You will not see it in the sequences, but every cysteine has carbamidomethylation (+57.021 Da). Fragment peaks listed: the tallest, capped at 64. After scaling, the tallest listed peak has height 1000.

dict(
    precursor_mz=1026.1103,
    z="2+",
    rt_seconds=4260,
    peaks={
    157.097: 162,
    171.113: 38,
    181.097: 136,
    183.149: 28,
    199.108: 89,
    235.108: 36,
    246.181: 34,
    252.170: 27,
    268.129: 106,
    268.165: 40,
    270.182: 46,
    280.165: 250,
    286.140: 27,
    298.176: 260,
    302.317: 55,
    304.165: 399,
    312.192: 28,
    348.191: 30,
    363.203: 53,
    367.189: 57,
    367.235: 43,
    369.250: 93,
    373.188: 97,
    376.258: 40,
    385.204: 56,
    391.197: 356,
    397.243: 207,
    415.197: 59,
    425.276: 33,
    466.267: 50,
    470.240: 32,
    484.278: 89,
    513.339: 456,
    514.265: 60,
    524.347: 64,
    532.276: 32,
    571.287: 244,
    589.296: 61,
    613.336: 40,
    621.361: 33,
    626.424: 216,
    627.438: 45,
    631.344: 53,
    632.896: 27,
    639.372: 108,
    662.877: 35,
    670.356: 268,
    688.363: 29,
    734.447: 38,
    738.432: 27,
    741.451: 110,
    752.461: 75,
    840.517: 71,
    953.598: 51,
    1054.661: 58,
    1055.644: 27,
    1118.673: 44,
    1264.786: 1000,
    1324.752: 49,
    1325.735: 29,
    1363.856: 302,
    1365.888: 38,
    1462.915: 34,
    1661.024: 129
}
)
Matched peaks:
246.181 y2
513.339 y5
626.424 y6
741.451 y7
840.517 y8
953.598 y9
1264.786 y12
632.896 y12 2+
1363.856 y13
1462.915 y14
1661.024 y16
157.097 b1
304.165 b2
391.197 b3
589.296 b5
688.363 b6
373.188 b3-H2O
470.240 b4-H2O
571.287 b5-H2O
670.356 b6-H2O
363.203 a3
171.113 int GL
181.097 int PT-H2O
199.108 int PT
235.108 int FS
268.129 int SPT-H2O
268.165 int LPG
270.182 int GLV
280.165 int PTV-H2O
286.140 int SPT
298.176 int PTV
312.192 int PLT
367.235 int PGLV
397.243 int PTVV
425.276 int PLTL
524.347 int PLTLV
639.372 int PLTLVD
ID: [+43.0058]-LFSPTVVPLTLVDLPGLVK - 90%
Modifications: carbamylation on the N-terminus; Formula: C98H163N21O26; Calculated mass: 2050.2078 Da; Intensity explained: 82%; Cleavages seen: 12 of 18; Protein match: Dynamin GTPase (QR46_4229, A0A132NNZ5); Position in protein: 141-159; Order not shown by the fragments: P4-T5, P8-T10, P15-L17, V18-K19

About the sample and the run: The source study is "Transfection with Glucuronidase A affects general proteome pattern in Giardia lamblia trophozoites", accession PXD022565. The sample under study is from Giardia duodenalis assemblage B. The sample: strain: WBC6; material: trophozoites; genotype: wild type (untransfected); medium: modified TYI-S-33. Cleaved with trypsin. Setup: Q Exactive HF, HCD.